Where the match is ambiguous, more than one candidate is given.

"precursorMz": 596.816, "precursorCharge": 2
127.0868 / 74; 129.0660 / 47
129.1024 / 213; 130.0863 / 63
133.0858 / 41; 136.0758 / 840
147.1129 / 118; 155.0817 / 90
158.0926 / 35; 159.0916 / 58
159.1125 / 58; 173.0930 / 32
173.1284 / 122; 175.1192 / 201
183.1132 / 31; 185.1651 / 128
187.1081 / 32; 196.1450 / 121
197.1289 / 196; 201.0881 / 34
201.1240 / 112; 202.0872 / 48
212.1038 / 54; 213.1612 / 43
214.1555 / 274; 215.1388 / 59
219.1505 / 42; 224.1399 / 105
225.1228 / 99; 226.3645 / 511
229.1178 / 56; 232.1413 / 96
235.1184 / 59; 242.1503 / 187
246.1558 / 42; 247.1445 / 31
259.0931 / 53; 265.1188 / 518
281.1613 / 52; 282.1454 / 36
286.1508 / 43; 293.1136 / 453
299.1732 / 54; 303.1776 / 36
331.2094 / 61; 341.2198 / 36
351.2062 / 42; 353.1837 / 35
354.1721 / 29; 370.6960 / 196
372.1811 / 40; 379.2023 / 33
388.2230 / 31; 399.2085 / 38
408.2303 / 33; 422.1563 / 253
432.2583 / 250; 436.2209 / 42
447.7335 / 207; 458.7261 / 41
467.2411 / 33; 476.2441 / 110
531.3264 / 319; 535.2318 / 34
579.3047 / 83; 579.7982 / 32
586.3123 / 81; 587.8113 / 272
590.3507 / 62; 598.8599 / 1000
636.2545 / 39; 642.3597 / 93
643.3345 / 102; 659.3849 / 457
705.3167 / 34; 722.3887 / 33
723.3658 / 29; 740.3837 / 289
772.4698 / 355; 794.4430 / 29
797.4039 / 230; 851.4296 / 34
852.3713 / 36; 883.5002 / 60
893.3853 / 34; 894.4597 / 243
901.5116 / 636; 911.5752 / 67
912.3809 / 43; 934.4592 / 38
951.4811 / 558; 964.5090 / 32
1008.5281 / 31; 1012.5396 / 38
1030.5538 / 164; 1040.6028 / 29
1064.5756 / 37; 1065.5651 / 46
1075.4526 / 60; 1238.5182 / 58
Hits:
1. QLGPGPGPWQR 99%
Modified residues: none; Molecular formula: C54H81N17O14; Theoretical neutral mass: 1191.6149 Da; Explained intensity: 29%; Source protein: Serine/threonine-protein kinase MRCK gamma (CDC42BPG, Q6DT37); Residues: 1207-1217; Organism: Homo sapiens; Order not shown by the fragments: P8-W9
Peak assignments: y1 at 175.1192 | y2 at 303.1776 | y4 at 586.3123 | y5 at 643.3345 | y6 at 740.3837 | y6^2 at 370.6960 | y7 at 797.4039 | y7^2 at 399.2085 | y8 at 894.4597 | y8^2 at 447.7335 | y9 at 951.4811 | y9^2 at 476.2441 | y10 at 1064.5756 | b2 at 242.1503 | b3 at 299.1732 | y1-17 at 158.0926 | y2-17 at 286.1508 | y6-17 at 723.3658 | y9-17 at 934.4592 | b2-18 at 224.1399 | b2-17 at 225.1228 | b3-18 at 281.1613 | b3-17 at 282.1454 | b4-17 at 379.2023 | b5-17 at 436.2209 | a2 at 214.1555 | parent-18^2 at 587.8113 | internal-GPG at 212.1038 | imm(W) at 159.0916

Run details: The material is from Homo sapiens. Enzyme used for proteolysis: trypsin. Spectra from Orbitrap Exploris 480, fragmentation method HCD.